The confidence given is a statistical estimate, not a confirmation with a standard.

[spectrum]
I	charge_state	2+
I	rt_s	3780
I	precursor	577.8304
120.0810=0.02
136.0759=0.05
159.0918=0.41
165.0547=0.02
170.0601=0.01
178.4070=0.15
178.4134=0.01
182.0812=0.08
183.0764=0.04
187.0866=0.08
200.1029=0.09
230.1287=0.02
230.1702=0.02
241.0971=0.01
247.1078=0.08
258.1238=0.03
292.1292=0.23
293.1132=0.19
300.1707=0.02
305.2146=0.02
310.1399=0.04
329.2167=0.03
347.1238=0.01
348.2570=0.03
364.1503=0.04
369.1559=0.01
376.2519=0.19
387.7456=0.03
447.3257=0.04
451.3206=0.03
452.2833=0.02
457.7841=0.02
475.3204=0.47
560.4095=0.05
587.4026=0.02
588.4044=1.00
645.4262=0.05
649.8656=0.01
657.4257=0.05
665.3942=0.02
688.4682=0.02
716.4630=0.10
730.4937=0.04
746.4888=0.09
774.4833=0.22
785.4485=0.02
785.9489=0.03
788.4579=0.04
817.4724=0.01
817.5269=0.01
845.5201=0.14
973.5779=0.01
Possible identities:
1. [TMTpro]-AVLWAQY (confidence 0.99)
Calculated mass: 1153.6456 Da | Precursor error: +0.5 ppm | Share of listed intensity explained: 78% | Cleavages seen: 6 of 6 | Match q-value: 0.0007 | Source protein: Autophagy-related protein 16-1 (ATG16L1, Q676U5) | Organism: Homo sapiens | Neutral mass: 1153.646 Da | Order taken from the database: none
Peak identities: 182.08 = y1, 310.14 = y2, 376.25 = b1, 475.32 = b2, 588.40 = b3, 774.48 = b4, 845.52 = b5, 973.58 = b6, 292.13 = y2-H2O, 293.11 = y2-NH3, 364.15 = y3-NH3, 348.26 = a1, 447.33 = a2, 560.41 = a3, 746.49 = a4, 817.53 = a5, 200.10 = internal AQ, 230.13 = internal WA-CO, 258.12 = internal WA, 300.17 = internal LW, 136.08 = Y immonium, 159.09 = W immonium, 305.21 = whole tag

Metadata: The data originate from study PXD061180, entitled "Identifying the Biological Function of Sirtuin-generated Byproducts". Taxon: Homo sapiens. Sample details: strain: HCT116; material: cell lysate; extract: soluble fraction after 48-58 °C heat gradient; multiplexed treatments: water control, O-acetyl-ADP-ribose, ADP-ribose, nicotinamide, NAD, AMP (1 mM each). The digesting enzyme was trypsin. Which instrument and fragmentation? Orbitrap Fusion Lumos and HCD.